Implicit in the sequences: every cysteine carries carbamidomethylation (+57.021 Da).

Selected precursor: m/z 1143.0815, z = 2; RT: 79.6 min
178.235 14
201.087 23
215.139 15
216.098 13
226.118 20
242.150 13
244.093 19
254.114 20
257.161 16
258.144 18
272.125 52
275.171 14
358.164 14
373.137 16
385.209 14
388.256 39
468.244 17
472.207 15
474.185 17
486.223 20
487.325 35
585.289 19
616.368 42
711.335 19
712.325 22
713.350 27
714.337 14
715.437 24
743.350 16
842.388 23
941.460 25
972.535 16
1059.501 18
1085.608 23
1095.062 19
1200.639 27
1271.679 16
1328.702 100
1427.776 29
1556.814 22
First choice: EAALTNEEVGADLEQVEVLQK, probability 99%
Molecular formula: C97H161N25O38
Calculated monoisotopic mass: 2284.1434 Da
Precursor error: +2.2 ppm
Explained intensity: 77%
Bonds covered: 15 of 20
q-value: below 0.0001
Protein: Spectrin alpha chain, non-erythrocytic 1 (Sptan1, P16546)
Location: 1111-1131
Organism: Mus musculus
Peak annotations:
275.171 → y2
388.256 → y3
487.325 → y4
616.368 → y5
715.437 → y6
972.535 → y8
1085.608 → y9
1200.639 → y10
1271.679 → y11
1328.702 → y12
1427.776 → y13
1556.814 → y14
201.087 → b2
272.125 → b3
385.209 → b4
257.161 → y2-H2O
258.144 → y2-NH3
254.114 → b3-H2O
468.244 → b5-H2O
711.335 → b7-H2O
712.325 → b7-NH3
215.139 → int LT
216.098 → int TN
242.150 → int LQ
244.093 → int NE
373.137 → int NEE
472.207 → int NEEV
474.185 → int TNEE
486.223 → int DLEQ

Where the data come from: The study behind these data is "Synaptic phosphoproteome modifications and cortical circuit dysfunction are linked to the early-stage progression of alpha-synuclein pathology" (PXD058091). The sample is from Mus musculus. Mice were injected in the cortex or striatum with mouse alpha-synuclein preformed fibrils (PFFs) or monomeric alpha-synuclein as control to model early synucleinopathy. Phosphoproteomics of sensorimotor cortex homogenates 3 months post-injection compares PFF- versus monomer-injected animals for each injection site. Sample conditions: strain: C57; material: sensorimotor cortex homogenate; treatment: monomeric alpha-synuclein (control); time: 3 months post-injection; extract: phosphopeptide enrichment (PolyMAC). Enzyme: trypsin. The fragmentation method was HCD, and the measurements were made on Orbitrap Fusion Lumos.